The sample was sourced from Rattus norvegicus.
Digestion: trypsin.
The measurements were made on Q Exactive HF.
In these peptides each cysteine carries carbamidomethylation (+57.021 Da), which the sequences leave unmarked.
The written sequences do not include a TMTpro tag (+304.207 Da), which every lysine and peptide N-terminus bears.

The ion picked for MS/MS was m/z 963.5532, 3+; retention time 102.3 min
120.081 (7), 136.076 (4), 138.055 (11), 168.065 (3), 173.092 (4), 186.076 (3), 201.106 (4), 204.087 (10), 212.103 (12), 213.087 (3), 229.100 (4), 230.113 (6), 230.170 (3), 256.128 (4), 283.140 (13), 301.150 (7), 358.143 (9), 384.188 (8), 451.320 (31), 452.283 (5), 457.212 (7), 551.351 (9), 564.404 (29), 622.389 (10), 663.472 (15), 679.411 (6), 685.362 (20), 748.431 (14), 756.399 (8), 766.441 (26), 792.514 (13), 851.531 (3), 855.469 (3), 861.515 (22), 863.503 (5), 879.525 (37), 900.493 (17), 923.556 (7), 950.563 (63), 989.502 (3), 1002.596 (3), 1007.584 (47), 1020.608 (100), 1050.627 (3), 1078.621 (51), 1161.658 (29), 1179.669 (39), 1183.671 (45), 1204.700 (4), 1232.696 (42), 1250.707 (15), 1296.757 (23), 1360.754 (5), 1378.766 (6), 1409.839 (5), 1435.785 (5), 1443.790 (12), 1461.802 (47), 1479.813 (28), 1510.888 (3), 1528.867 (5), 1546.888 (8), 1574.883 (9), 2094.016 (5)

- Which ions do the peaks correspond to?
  {"451.320": "y1 +K", "564.404": "y2 +L", "663.472": "y3 +V", "792.514": "y4 +E", "923.556": "y5 +M", "1020.608": "y6 +P", "1183.671": "y7 +Y", "1296.757": "y8 +I", "1409.839": "y9 +I", "1510.888": "y10 +T", "452.283": "b1 +F", "551.351": "b2 +V", "622.389": "b3 +A", "679.411": "b4 +G", "766.441": "b5 +S", "879.525": "b6 +L", "950.563": "b7 +A", "1007.584": "b8 +G", "1078.621": "b9 +A", "1179.669": "b10 +T", "1250.707": "b11 +A", "1378.766": "b12 +Q", "1479.813": "b13 +T", "1002.596": "y6-H2O", "748.431": "b5-H2O", "861.515": "b6-H2O", "1161.658": "b10-H2O", "1232.696": "b11-H2O", "1360.754": "b12-H2O", "1461.802": "b13-H2O", "1574.883": "b14-H2O", "851.531": "a6", "1050.627": "a9", "173.092": "internal AT", "201.106": "internal PM-CO", "212.103": "internal QT-H2O", "229.100": "internal PM", "230.113": "internal QT", "283.140": "internal TAQ-H2O", "301.150": "internal TAQ", "358.143": "internal PME", "457.212": "internal PMEV", "120.081": "imm. F", "136.076": "imm. Y"}

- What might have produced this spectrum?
  1) FVAGSLAGATAQTIIYPMEVLK - secure, 99%